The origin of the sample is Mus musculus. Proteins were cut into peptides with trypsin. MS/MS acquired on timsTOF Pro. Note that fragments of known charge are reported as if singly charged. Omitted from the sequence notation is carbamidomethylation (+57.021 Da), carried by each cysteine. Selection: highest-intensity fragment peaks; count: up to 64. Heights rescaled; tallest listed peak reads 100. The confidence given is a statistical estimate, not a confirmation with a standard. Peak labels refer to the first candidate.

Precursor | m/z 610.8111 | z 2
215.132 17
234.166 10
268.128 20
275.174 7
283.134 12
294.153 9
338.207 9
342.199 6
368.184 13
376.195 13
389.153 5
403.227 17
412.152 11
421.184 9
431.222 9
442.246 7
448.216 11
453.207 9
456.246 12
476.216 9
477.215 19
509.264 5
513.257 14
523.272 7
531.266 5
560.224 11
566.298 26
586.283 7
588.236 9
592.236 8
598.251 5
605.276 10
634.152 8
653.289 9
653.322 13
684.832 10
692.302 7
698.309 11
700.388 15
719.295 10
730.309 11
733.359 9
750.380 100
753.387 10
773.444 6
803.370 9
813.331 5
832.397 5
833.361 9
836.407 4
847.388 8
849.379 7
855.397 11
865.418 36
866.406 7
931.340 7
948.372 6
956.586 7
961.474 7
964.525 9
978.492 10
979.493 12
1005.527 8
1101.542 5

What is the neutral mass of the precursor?
1219.608 Da, from (m/z − 1.00728) × 2.

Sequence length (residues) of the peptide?
10 residues.

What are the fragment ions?
m/z 275.174: y2
m/z 403.227: y3
m/z 566.298: y4
m/z 653.322: y5
m/z 750.380: y6
m/z 865.418: y7
m/z 978.492: y8
m/z 733.359: y6-NH3
m/z 847.388: y7-H2O
m/z 961.474: y8-NH3
m/z 338.207: b3-H2O
m/z 476.216: int. PSYQ

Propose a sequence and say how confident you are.
EILDPSYQQK [99%]